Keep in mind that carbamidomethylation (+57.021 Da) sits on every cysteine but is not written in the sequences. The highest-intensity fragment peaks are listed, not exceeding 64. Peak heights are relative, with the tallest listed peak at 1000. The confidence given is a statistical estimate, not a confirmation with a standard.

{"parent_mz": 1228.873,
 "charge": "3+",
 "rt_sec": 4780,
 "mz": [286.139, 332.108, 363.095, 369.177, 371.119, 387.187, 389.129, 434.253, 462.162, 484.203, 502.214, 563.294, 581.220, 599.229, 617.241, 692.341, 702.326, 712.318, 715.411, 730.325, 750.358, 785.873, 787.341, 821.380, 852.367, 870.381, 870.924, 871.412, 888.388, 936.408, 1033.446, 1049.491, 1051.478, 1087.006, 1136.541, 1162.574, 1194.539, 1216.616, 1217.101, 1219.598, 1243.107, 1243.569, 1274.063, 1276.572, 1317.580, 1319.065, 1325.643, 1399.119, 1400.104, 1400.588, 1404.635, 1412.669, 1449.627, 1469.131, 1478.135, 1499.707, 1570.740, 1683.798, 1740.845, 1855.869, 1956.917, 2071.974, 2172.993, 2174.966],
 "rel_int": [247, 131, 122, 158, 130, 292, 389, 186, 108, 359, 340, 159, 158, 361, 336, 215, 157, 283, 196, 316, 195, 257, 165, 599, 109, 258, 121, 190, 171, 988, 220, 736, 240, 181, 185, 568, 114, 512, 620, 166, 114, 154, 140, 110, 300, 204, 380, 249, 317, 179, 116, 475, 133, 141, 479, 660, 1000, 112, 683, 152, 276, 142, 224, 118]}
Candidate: DLGTDDLGTYSCDVTDTDGIASSYLIDEEEMKR
Match confidence: 99%
Molecular formula: C152H238N38O64S2; Monoisotopic mass: 3683.5978 Da; Protein: Myomesin-1 (Myom1, Q62234); Protein positions: 1181-1213; Species: Mus musculus; Precursor neutral mass: 3683.597 Da
Explained peaks:
| m/z | ion |
|---|---|
| 1570.740 | y13 |
| 936.408 | y7 |
| 1049.491 | y8 |
| 1740.845 | y15 |
| 1499.707 | y12 |
| 821.380 | y6 |
| 1162.574 | y9 |
| 1478.135 | y26^2+ |
| 1412.669 | y11 |
| 389.129 | int GTDD |
| 1325.643 | y10 |
| 599.229 | b6-H2O |
| 484.203 | b5-H2O |
| 502.214 | b5 |
| 617.241 | b6 |
| 730.325 | b7 |
| 1317.580 | y23^2+ |
| 387.187 | b4 |
| 712.318 | b7-H2O |
| 1956.917 | y17 |
| 870.381 | b9-H2O |
| 785.873 | y13^2+ |
| 1399.119 | y24^2+ |
| 286.139 | b3 |
| 2172.993 | y19 |
| 1033.446 | b10-H2O |
| 692.341 | y5 |
| 750.358 | y12^2+ |
| 434.253 | y3 |
| 1136.541 | y20^2+ |
| 1087.006 | y19^2+ |
| 888.388 | b9 |
| 787.341 | b8 |
| 563.294 | y4 |
| 369.177 | b4-H2O |
| 702.326 | a7 |
| 1855.869 | y16 |
| 1469.131 | y26-H2O^2+ |
| 1274.063 | y22^2+ |
| 1449.627 | y25^2+ |
| 332.108 | int TDD |
| 363.095 | int SCD |
| 870.924 | y15^2+ |
| 462.162 | int SCDV |

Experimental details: Species of origin: Mus musculus. The digesting enzyme was trypsin. The peptide ions were fragmented by HCD; the mass spectrometer was Q Exactive HF.